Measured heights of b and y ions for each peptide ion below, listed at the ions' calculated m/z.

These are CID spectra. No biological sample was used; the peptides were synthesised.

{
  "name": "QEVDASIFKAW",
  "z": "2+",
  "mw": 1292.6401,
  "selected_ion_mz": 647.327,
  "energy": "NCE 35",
  "x": [205.097,258.108,276.134,357.177,376.211,404.229,469.243,472.204,509.764,518.777,543.241,545.282,551.298,630.273,664.382,743.357,751.414,822.451,890.425,937.478,1018.520,1036.546,1089.557,1165.589],
  "int": [166,109,380,119,3,379,15,53,65,43,77,388,999,63,377,137,619,270,125,348,205,256,226,1],
  "label": ["y1","b2","y2","b3","y6++","y3","y8++","b4","b9++","y9++","b5","b10++","y4","b6","y5","b7","y6","y7","b8","y8","b9","y9","b10","y10"]
}

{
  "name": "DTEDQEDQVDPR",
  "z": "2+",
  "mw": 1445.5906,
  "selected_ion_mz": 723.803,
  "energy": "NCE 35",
  "x": [272.172,346.124,365.180,387.199,429.701,461.151,486.267,551.244,589.210,614.326,615.765,666.289,729.353,833.280,858.395,961.338,986.454,1060.406,1101.481,1175.433,1230.523],
  "int": [999,32,20,327,15,48,110,26,81,132,193,24,26,53,159,185,83,579,133,659,18],
  "label": ["y2","b3","y6++","y3","y7++","b4","y4","y9++","b5","y5","y10++","y11++","y6","b7","y7","b8","y8","b9","y9","b10","y10"]
}

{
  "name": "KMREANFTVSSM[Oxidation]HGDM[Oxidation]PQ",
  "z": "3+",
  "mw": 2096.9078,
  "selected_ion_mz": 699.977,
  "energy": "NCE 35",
  "x": [244.129,260.143,273.147,365.687,391.165,424.157,439.221,467.673,489.745,506.192,511.189,539.279,545.286,560.724,563.213,582.795,611.247,616.324,626.311,730.366,741.803,768.358,777.322,796.869,841.843,847.307,854.383,877.435,919.893,927.900,934.339,976.427,978.483,985.414,1021.371,1077.551,1120.440,1164.583,1221.487,1251.615,1368.556,1398.650],
  "int": [118,8,1,6,24,7,7,11,43,6,12,67,14,23,16,49,16,32,126,7,33,50,3,11,16,17,174,19,45,999,88,157,17,51,66,15,25,4,5,33,1,1],
  "label": ["y2","b2","b4++","b6++","y3","y7++","b7++","y8++","b8++","y4","y9++","b9++","b4","y10++","y5","b10++","y11++","b5","b11++","b6","y13++","b13++","y14++","b14++","y15++","y7","b15++","b7","y16++","b16++","y8","b17++","b8","y17++","y9","b9","y10","b10","y11","b11","y12","b12"]
}

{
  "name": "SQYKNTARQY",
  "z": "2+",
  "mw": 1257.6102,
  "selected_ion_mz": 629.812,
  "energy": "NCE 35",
  "x": [182.081,216.098,310.140,311.153,376.688,379.161,397.196,440.735,466.241,475.246,507.256,522.267,537.278,539.275,586.296,621.299,638.326,722.347,752.369,793.384,880.464,949.485,1043.527,1077.544,1171.585],
  "int": [4,229,22,5,3,145,3,102,145,77,31,509,175,130,38,407,273,33,999,29,392,116,337,4,1],
  "label": ["y1","b2","y2","b5++","y6++","b3","b7++","y7++","y3","b8++","b4","y8++","y4","b9++","y9++","b5","y5","b6","y6","b7","y7","b8","y8","b9","y9"]
}